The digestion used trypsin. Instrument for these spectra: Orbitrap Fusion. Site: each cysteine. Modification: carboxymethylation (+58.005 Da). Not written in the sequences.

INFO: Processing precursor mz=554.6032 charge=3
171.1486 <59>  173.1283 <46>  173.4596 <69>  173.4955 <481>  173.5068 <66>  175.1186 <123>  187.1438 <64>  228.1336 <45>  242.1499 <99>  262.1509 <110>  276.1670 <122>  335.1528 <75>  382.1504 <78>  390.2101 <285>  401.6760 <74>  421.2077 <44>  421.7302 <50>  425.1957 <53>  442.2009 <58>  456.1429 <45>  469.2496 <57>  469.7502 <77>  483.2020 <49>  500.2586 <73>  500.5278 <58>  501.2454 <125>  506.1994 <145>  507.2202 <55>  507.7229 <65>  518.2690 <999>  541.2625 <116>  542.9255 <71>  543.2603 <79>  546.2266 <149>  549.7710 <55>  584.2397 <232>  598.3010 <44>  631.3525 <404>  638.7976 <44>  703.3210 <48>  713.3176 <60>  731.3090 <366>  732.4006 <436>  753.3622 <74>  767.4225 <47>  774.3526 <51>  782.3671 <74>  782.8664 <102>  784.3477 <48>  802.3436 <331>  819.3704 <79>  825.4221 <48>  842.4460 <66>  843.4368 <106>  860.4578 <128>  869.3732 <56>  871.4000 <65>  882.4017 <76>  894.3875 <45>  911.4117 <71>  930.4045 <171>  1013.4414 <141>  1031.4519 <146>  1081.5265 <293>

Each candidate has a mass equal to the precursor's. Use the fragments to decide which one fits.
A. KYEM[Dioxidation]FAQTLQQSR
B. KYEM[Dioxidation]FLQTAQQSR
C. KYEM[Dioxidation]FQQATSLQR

It is A, KYEM[Dioxidation]FAQTLQQSR. Count of matched b and y ions: 14 for A, 7 for B and 4 for C.

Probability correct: 90%
Peak assignments: 175.1186 y1, 242.1499 LQ internal, 262.1509 y2, 390.2101 y3, 401.6760 b6 2+, 421.2077 b3, 421.7302 y7-H2O 2+, 456.1429 YEM[Dioxidation] internal, 500.2586 y4-H2O, 501.2454 y4-NH3, 507.2202 b8-H2O 2+, 507.7229 b8-H2O 2+ isotope, 518.2690 y4, 584.2397 b4, 631.3525 y5, 731.3090 b5, 732.4006 y6, 774.3526 a6, 802.3436 b6, 842.4460 y7-H2O, 843.4368 y7-NH3, 860.4578 y7, 930.4045 b7, 1013.4414 b8-H2O, 1031.4519 b8